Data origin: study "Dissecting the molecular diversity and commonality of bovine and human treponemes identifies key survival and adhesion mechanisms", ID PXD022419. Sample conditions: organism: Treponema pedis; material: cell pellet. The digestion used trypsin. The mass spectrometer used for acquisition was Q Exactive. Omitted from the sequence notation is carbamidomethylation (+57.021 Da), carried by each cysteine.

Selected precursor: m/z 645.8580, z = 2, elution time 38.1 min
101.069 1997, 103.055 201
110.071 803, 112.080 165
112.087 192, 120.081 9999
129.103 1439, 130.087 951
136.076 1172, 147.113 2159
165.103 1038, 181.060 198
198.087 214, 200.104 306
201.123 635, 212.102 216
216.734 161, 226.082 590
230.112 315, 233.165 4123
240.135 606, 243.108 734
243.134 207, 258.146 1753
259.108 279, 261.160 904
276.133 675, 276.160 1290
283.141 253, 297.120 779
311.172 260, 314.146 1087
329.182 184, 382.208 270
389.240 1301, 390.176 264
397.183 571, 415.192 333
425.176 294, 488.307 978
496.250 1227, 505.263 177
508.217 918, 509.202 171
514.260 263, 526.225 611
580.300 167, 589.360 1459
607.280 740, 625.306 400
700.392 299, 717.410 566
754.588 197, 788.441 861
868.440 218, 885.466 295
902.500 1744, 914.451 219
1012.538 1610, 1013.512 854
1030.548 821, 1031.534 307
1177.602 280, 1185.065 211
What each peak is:
147.113,y1 +K
276.160,y2 +E
389.240,y3 +I
488.307,y4 +V
589.360,y5 +T
717.410,y6 +Q
788.441,y7 +A
902.500,y8 +N
1030.548,y9 +Q
1177.602,y10 +F
261.160,b2 +IF
129.103,y1-H2O
130.087,y1-NH3
258.146,y2-H2O
700.392,y6-NH3
885.466,y8-NH3
1012.538,y9-H2O
1013.512,y9-NH3
580.300,y10-H2O 2+
233.165,a2
200.104,int AQ
201.123,int TV
212.102,int QT-H2O
230.112,int QT
243.108,int QN
243.134,int IE
276.133,int FQ
311.172,int QTV-H2O
314.146,int QNA
329.182,int QTV
390.176,int FQN
415.192,int NAQT
120.081,immonium F
Plausible peptides:
1. IFQNAQTVIEK (prob. 99%)
Modified residues: none; Chemical formula: C58H95N15O18; Theoretical neutral mass: 1289.6980 Da; Order not shown by the fragments: none